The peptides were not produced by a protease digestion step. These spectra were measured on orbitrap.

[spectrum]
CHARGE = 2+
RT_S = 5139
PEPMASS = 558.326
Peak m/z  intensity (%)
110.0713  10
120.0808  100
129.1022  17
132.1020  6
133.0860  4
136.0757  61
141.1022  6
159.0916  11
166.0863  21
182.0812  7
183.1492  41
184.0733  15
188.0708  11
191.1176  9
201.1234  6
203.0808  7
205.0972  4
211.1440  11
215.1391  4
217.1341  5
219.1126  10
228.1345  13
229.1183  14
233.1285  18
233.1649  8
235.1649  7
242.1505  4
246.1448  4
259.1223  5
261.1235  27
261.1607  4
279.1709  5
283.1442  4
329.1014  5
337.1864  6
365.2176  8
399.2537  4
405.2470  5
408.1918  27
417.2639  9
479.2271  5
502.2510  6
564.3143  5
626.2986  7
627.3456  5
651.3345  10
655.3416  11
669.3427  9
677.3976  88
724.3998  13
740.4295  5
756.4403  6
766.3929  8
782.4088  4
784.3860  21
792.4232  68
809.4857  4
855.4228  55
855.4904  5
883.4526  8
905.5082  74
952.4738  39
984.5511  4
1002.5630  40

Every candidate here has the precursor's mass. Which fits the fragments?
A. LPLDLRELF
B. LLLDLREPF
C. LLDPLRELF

Choice A, LPLDLRELF. A count of matched b and y ions gives 8 for A, 2 for B and 5 for C.

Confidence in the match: secure, 99%
Matched peaks: 120.0808 imm. F, 166.0863 y1, 183.1492 a2, 201.1234 internal-LD-28, 211.1440 b2, 229.1183 internal-LD, 261.1607 y2-18, 279.1709 y2, 564.3143 y4, 677.3976 y5, 724.3998 internal-PLDLRE, 792.4232 y6, 905.5082 y7, 984.5511 y8-18, 1002.5630 y8